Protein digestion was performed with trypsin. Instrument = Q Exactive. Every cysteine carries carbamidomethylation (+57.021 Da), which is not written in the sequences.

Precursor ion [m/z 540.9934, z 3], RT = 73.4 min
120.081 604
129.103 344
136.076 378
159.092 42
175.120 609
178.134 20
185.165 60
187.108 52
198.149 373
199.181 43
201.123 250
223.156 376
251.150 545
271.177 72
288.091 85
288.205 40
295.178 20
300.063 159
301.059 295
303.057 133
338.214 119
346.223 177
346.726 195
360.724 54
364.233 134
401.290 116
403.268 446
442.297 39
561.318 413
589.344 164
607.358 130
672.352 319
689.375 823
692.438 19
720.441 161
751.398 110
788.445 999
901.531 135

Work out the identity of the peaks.
y_1 +R = 175.120, y_2 +L = 288.205, y_3 +L = 401.290, y_4 +C = 561.318, y_5 +Q = 689.375, y_6 +V = 788.445, y_7 +I = 901.531, b_2 +HL = 251.150, b_3 +L = 364.233, b_5 +KD = 607.358, b_6 +L = 720.441, b_6(2+) = 360.724, y_2-NH3 = 271.177, y_5-NH3 = 672.352, b_3-H2O = 346.223, b_5-H2O = 589.344, b_5-H2O(2+) = 295.178, a_2 = 223.156

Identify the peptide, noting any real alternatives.
HLLKDLIVQCLLR (secure)

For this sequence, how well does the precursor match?
m/z (calc) = 540.9921; error = +2.4 ppm.

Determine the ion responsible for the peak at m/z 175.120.
That's y_1 at m/z 175.120, in other words the last residue (R), charge 1+.